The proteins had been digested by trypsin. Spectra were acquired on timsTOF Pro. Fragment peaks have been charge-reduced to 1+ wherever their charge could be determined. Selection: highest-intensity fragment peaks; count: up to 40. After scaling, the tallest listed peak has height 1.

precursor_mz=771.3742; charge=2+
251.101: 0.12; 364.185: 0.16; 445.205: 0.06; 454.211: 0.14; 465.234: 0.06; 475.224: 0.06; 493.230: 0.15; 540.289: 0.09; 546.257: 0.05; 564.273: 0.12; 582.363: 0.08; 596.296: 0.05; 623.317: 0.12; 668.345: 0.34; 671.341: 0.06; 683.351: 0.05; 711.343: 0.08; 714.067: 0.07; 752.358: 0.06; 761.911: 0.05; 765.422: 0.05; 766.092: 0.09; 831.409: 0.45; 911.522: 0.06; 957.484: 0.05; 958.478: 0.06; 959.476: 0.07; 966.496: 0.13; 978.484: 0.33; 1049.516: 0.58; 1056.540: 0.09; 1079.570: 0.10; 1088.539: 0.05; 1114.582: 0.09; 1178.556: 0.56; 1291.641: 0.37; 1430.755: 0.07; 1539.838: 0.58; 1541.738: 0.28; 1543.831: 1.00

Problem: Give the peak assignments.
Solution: 251.101 (b2), 364.185 (b3), 454.211 (y3), 465.234 (a4), 475.224 (b4-H2O), 493.230 (b4), 546.257 (b5-H2O), 564.273 (b5), 668.345 (y4), 711.343 (b6), 831.409 (y5), 978.484 (y6), 1049.516 (y7), 1088.539 (b8), 1178.556 (y8), 1291.641 (y9), 1541.738 (parent)

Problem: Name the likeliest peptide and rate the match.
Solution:
- SYLEAFYK(hib)FC(cam)K (prob. 0.90)

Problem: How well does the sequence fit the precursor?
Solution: Referenced to the computed m/z of 771.3709, the error is +4.3 ppm.